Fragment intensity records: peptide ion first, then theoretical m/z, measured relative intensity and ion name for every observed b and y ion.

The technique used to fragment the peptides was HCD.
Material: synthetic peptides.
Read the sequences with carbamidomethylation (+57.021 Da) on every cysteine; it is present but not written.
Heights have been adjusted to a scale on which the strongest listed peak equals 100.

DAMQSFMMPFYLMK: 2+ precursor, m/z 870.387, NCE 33
147.113	28	y1
187.071	31	b2
278.153	35	y2
318.112	29	b3
391.237	23	y3
554.301	29	y4
798.422	100	y6
929.462	41	y7
1060.503	32	y8
1207.571	25	y9
1294.603	34	y10

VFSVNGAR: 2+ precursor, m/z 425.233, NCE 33
175.119	17	y1
247.144	9	b2
303.178	4	y3
417.220	15	y4
516.289	12	y5
603.321	100	y6
750.389	31	y7

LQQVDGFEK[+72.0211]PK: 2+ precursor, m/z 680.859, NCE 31
147.113	91	y1
242.150	100	b2
244.166	69	y2
370.208	30	b3
389.211	1	y6 2+
446.724	6	y7 2+
469.277	3	b4
496.258	9	y8 2+
559.280	5	b9 2+
560.288	7	y9 2+
573.324	31	y4
624.317	8	y10 2+
641.325	6	b6
720.393	9	y5
777.414	35	y6
788.394	1	b7
892.441	63	y7
991.509	58	y8
1119.568	59	y9

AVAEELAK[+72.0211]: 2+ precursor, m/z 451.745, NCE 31
171.113	51	b2
219.134	100	y1
242.150	18	b3
290.171	79	y2
371.193	9	b4
403.255	14	y3
416.227	6	y7 2+
500.235	12	b5
532.298	5	y4
613.319	20	b6
661.340	3	y5
684.356	10	b7
732.377	7	y6

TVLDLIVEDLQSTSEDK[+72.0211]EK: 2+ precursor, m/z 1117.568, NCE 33
147.113	10	y1
201.123	100	b2
276.155	6	y2
314.207	14	b3
429.234	36	b4
476.271	15	y3
542.318	18	b5
591.298	15	y4
655.403	7	b6
720.341	12	y5
807.373	29	y6
908.421	17	y7
995.453	22	y8
1123.511	8	y9
1236.595	16	y10
1351.622	11	y11
1480.665	15	y12
1579.733	18	y13

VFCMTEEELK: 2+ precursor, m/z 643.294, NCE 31
147.113	37	y1
247.144	38	b2
260.197	24	y2
324.166	1	y5 2+
389.239	7	y3
407.175	22	b3
518.282	15	y4
520.225	16	y8 2+
593.760	8	y9 2+
647.325	9	y5
748.372	46	y6
768.305	1	b6
879.413	59	y7
1026.391	1	b8
1039.443	100	y8
1186.512	18	y9

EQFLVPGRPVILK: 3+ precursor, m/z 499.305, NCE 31
147.113	34	y1
187.144	3	y3 2+
258.108	14	b2
260.197	13	y2
373.281	2	y3
391.766	2	y7 2+
405.177	3	b3
440.292	100	y8 2+
489.827	42	y9 2+
518.261	1	b4
546.369	6	y10 2+
569.402	2	y5
619.903	16	y11 2+
782.525	2	y7
879.577	50	y8
978.646	6	y9
1091.730	1	y10

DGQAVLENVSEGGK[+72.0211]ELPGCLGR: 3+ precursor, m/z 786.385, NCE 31
173.056	12	b2
175.119	100	y1
232.140	29	y2
281.642	13	y5 2+
301.114	71	b3
345.224	17	y3
372.151	98	b4
471.220	69	b5
562.277	17	y5
584.304	26	b6
822.904	6	y15 2+
827.389	9	b8
887.425	49	y16 2+
901.456	2	y8
926.458	32	b9
1006.965	2	b19 2+
1013.490	2	b10
1093.050	7	y20 2+
1101.572	4	y9
1142.532	11	b11
1158.594	30	y10
1199.554	3	b12
1215.615	2	y11
1256.575	6	b13
1344.658	4	y12
1456.691	4	b14

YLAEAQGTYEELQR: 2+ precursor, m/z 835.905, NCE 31
175.119	70	y1
277.155	100	b2
303.178	13	y2
348.192	48	b3
416.262	16	y3
477.234	17	b4
498.243	4	y8 2+
545.304	18	y4
562.273	3	y9 2+
597.791	2	y10 2+
662.312	2	y11 2+
733.352	2	b7
754.373	5	y13 2+
837.410	23	y6
938.458	27	y7
995.479	100	y8
997.463	2	b9
1123.538	69	y9
1194.575	74	y10
1323.618	25	y11
1394.655	41	y12

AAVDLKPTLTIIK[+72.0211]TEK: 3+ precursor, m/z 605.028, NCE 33
143.081	37	b2
147.113	32	y1
242.150	7	b3
276.155	6	y2
289.163	4	y4 2+
345.705	9	y5 2+
357.177	100	b4
377.203	25	y3
402.247	8	y6 2+
470.261	9	b5
509.313	4	y8 2+
577.319	61	y4
598.356	4	b6
608.363	9	y10 2+
672.411	18	y11 2+
690.403	88	y5
728.953	3	y12 2+
786.466	7	y13 2+
796.456	9	b8
803.487	36	y6
836.001	10	y14 2+
904.535	37	y7
909.540	9	b9
1010.588	12	b10
1017.619	9	y8
1118.667	6	y9
1123.672	3	b11
1215.719	100	y10

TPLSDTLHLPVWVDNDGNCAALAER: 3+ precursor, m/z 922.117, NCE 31
175.119	83	y1
304.162	64	y2
312.192	62	b3
375.199	30	y3
399.224	25	b4
433.224	61	b8 2+
488.283	11	y4
489.766	100	b9 2+
559.320	11	y5
587.827	24	b11 2+
595.765	11	y11 2+
630.357	24	y6
653.278	19	y12 2+
680.867	30	b12 2+
790.388	13	y7
865.441	25	b8
893.912	17	y16 2+
902.449	9	b16 2+
904.431	24	y8
961.452	35	y9
978.525	91	b9
1075.578	35	b10
1076.479	36	y10
1183.563	5	y21 2+
1190.522	25	y11
1305.549	47	y12
1404.617	13	y13

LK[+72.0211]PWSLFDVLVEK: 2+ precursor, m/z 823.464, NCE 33
147.113	11	y1
276.155	13	y2
314.207	53	b2
375.224	13	y3
411.260	2	b3
488.308	14	y4
587.376	20	y5
666.864	14	y11 2+
702.403	14	y6
766.922	5	y12 2+
849.472	27	y7
962.556	14	y8
1049.588	68	y9
1235.667	24	y10
1332.720	100	y11

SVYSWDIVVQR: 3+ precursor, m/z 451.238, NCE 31
175.119	75	y1
187.108	28	b2
251.161	12	y4 2+
303.178	24	y2
350.171	12	b3
402.246	100	y3
437.203	18	b4
458.256	3	y7 2+
501.314	81	y4
583.304	1	y9 2+
614.398	21	y5
623.282	2	b5
729.425	21	y6
738.309	20	b6
851.393	3	b7
915.505	2	y7
950.462	2	b8
1002.537	10	y8

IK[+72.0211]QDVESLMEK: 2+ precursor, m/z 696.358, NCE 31
147.113	75	y1
276.155	37	y2
314.207	100	b2
393.206	1	b6 2+
407.196	39	y3
436.722	3	b7 2+
442.266	8	b3
475.729	1	y8 2+
520.280	15	y4
539.758	2	y9 2+
607.312	33	y5
623.305	6	b10 2+
639.816	26	y10 2+
736.355	28	y6
785.404	4	b6
835.423	23	y7
872.436	3	b7
950.450	65	y8
985.520	1	b8
1078.509	89	y9
1116.561	2	b9
1278.625	13	y10